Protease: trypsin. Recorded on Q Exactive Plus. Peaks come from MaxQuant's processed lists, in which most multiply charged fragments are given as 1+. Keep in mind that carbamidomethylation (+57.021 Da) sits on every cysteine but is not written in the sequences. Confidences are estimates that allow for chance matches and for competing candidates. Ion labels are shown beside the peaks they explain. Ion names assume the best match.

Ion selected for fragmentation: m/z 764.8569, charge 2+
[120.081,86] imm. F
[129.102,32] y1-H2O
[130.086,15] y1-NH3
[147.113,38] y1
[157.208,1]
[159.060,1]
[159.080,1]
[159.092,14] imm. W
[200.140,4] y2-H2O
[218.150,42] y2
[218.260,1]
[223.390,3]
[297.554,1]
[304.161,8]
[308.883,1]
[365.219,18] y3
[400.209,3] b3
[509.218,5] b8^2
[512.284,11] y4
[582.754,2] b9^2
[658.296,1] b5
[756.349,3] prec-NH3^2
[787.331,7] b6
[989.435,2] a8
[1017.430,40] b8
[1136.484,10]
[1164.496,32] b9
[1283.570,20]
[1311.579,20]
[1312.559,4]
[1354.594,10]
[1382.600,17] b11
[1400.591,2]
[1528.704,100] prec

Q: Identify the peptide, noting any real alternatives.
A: WGREEETEFFAK, confident

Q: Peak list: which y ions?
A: y1, y2, y3 and y4.